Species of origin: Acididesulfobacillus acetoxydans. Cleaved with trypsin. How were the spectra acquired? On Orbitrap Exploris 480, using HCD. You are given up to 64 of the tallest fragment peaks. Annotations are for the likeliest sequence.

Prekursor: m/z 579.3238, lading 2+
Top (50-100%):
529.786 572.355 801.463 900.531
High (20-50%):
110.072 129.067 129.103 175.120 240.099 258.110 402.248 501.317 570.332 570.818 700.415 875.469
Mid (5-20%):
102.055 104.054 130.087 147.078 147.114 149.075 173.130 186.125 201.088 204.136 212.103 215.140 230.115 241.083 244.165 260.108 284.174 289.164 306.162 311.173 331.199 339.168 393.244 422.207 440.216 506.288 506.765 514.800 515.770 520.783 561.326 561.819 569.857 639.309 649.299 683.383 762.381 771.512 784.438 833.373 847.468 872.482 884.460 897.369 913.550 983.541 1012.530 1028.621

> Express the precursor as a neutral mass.
The calculation (m/z − 1.00728) × 2 returns 1156.633 Da.

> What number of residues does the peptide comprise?
10 residues in total.

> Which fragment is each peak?
175.120 = y1, 289.164 = y2, 402.248 = y3, 501.317 = y4, 572.355 = y5, 700.415 = y6, 801.463 = y7, 900.531 = y8, 514.800 = y9++, 258.110 = b2, 683.383 = y6-NH3, 784.438 = y7-NH3, 506.288 = y9-NH3++, 240.099 = b2-H2O, 241.083 = b2-NH3, 339.168 = b3-H2O, 440.216 = b4-H2O, 639.309 = b6-H2O, 102.055 = a1, 230.115 = a2

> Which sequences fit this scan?
EQVTQAVLNR
Estimated probability: 99%